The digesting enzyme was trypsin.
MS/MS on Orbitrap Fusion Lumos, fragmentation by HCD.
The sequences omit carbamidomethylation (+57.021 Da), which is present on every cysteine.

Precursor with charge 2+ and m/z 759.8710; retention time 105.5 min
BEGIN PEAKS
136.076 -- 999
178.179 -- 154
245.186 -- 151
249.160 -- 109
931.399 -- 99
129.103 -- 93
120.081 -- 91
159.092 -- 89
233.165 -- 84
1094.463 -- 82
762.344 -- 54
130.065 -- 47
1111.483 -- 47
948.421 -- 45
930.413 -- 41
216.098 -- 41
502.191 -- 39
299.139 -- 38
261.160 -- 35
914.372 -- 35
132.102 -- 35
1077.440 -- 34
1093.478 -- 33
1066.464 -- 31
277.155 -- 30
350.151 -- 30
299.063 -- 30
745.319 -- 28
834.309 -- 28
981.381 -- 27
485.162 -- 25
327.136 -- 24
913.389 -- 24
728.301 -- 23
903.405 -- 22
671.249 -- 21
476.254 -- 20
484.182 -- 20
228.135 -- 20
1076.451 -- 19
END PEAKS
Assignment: FLNTNGDWYYIL [99%]
Molecular formula: C74H99N15O20
Precursor error: +5.5 ppm
Share of listed intensity explained: 77%
Bonds covered: 7 of 11
Precursor neutral mass: 1517.727 Da
Cleavage: one end was not made by the enzyme
Residues whose order the peaks leave open: F1-L2, N3-T4, N5-D7
Fragment annotation:
* 136.076 = imm. Y
* 245.186 = y2
* 249.160 = int. YI-CO
* 931.399 = b8-NH3
* 120.081 = imm. F
* 159.092 = imm. W
* 233.165 = a2
* 1094.463 = b9-NH3
* 762.344 = b7
* 1111.483 = b9
* 948.421 = b8
* 930.413 = b8-H2O
* 216.098 = int. NT
* 299.139 = int. YY-CO
* 261.160 = b2
* 132.102 = y1
* 1093.478 = b9-H2O
* 277.155 = int. YI
* 350.151 = int. WY
* 745.319 = b7-NH3
* 327.136 = int. YY
* 476.254 = b4
* 228.135 = int. LN